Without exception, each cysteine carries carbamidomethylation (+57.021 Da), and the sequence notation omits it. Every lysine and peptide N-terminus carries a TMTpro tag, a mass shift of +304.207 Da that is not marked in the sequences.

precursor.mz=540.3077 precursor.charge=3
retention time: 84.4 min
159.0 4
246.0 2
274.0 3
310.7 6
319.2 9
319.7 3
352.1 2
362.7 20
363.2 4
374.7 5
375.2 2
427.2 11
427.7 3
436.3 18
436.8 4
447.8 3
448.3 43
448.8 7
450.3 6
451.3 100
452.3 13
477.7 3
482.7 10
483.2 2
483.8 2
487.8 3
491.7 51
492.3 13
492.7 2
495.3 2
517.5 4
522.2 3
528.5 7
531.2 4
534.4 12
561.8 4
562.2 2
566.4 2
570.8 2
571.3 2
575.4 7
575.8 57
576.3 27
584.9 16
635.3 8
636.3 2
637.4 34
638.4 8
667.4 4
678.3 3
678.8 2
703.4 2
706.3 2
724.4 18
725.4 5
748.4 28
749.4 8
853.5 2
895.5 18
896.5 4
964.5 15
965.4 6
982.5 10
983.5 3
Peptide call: SGDALFSWK - 99%
Modifications: only the fixed ones
Chemical formula: C63[13C]14H117N13[15N]4O20
Precursor error: +0.1 ppm
Bonds covered: 6 of 8
Protein's organism: Streptomyces formicae
Stretches of unproven order: S1-D3
Peak annotations: {"319.2": "y2++", "362.7": "y3++", "374.7": "b5++", "427.2": "y4-H2O++", "436.3": "y4++", "448.3": "b6++", "451.3": "y1+", "452.3": "y1+ iso1", "482.7": "b7-H2O++", "491.7": "b7++", "528.5": "y6++", "534.4": "parent-H2O+++", "575.8": "b8-H2O++", "584.9": "b8++", "635.3": "b4+", "636.3": "b4+ iso1", "637.4": "y2+", "638.4": "y2+ iso1", "724.4": "y3+", "725.4": "y3+ iso1", "748.4": "b5+", "749.4": "b5+ iso1", "853.5": "y4-H2O+", "895.5": "b6+", "896.5": "b6+ iso1", "964.5": "b7-H2O+", "965.4": "b7-H2O+ iso1", "982.5": "b7+", "983.5": "b7+ iso1"}

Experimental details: The sample material stems from Streptomyces formicae. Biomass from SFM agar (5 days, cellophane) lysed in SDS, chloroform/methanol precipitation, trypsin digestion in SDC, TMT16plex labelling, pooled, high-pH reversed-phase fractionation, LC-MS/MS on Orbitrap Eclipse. Sample conditions: material: whole-cell biomass; medium: SFM agar; time: 5 days growth. The proteins had been digested by trypsin. MS/MS on Orbitrap Eclipse, fragmentation by CID. Fragments were measured at unit resolution, so match them within 0.5 m/z.